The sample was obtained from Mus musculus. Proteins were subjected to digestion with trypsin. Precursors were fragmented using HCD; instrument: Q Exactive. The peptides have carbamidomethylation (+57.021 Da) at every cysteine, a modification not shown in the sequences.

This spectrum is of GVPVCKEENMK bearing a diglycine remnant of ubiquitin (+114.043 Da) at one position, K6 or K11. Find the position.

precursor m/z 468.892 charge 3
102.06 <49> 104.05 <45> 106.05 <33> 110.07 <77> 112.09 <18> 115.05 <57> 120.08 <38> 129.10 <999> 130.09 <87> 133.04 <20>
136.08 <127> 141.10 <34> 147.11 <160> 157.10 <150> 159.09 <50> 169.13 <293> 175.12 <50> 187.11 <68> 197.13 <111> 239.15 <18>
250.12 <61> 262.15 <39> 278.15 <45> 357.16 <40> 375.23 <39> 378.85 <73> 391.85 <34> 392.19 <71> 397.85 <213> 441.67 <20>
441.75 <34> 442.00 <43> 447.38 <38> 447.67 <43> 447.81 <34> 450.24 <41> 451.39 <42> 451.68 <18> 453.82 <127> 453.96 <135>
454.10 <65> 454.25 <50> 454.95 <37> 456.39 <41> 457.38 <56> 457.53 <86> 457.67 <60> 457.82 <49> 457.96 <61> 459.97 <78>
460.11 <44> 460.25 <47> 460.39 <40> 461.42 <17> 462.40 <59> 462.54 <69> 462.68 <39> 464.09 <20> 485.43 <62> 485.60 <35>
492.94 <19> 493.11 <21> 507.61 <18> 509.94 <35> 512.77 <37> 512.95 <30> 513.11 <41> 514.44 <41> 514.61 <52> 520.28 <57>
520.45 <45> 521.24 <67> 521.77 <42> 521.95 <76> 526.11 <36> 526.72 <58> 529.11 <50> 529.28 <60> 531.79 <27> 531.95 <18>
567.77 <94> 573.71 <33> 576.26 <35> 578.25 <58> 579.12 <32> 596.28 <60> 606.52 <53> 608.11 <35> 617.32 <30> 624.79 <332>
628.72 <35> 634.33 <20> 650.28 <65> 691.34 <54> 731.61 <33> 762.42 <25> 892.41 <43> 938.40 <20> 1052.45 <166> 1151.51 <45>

The residue carrying it is K6: GVPVCK(+114.04)EENMK. Placement on K6 fits y1 at 147.11, y4 at 521.24 and y5 at 650.28; placement on K11 does not.

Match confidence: confident, 99%
Annotation: 147.11 = y1; 278.15 = y2; 392.19 = y3; 521.24 = y4; 650.28 = y5; 892.41 = y6; 1052.45 = y7; 526.72 = y7^2; 1151.51 = y8; 576.26 = y8^2; 624.79 = y9^2; 157.10 = b2; 130.09 = y1-NH3; 129.10 = a2; 357.16 = int PVC; 102.06 = immonium E; 104.05 = immonium M; 133.04 = immonium C(cam)